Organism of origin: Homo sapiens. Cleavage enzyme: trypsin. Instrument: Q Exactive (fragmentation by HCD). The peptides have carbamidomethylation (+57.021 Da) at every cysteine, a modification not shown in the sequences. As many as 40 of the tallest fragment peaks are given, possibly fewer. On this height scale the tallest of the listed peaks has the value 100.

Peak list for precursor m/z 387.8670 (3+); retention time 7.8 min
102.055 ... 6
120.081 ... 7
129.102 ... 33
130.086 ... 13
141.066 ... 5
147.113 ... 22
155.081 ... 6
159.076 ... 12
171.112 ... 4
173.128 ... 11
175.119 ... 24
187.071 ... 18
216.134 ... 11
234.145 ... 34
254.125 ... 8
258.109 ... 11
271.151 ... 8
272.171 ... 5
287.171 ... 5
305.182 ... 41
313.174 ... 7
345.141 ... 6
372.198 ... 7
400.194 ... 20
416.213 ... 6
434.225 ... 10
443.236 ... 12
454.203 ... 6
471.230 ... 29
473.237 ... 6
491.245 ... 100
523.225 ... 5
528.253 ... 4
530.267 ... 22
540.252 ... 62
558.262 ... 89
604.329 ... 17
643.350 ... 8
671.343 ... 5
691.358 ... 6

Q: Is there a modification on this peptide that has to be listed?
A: Negative.

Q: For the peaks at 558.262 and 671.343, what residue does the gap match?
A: It works out to 113.081, which fits leucine or isoleucine (L/I) (residue mass 113.084).

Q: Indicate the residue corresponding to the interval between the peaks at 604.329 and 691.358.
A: The distance between the peaks is 87.029, which fits the residue mass of serine (S), 87.032.

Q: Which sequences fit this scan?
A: NREASLGEASK
Estimated probability: 99%
Alternatives: -

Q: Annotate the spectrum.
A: {"491.245": "y(5)", "558.262": "b(5)", "540.252": "b(5)-H2O", "305.182": "y(3)", "234.145": "y(2)", "129.102": "y(1)-H2O", "471.230": "b(4)", "530.267": "a(5)", "147.113": "y(1)", "400.194": "b(3)", "187.071": "int(GE)", "604.329": "y(6)", "130.086": "y(1)-NH3", "443.236": "a(4)", "159.076": "int(AS)", "216.134": "y(2)-H2O", "258.109": "int(GEA)", "434.225": "y(4)", "271.151": "b(2)", "254.125": "b(2)-NH3", "643.350": "a(6)", "372.198": "a(3)", "691.358": "y(7)", "416.213": "y(4)-H2O", "454.203": "b(4)-NH3", "473.237": "y(5)-H2O", "102.055": "immonium E", "345.141": "int(GEAS)", "141.066": "int(AS-H2O)", "671.343": "b(6)", "287.171": "y(3)-H2O", "171.112": "int(LG)"}

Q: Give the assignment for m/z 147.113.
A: The peak at m/z 147.113 comes from y(1), that is, the last residue (K), charge 1+.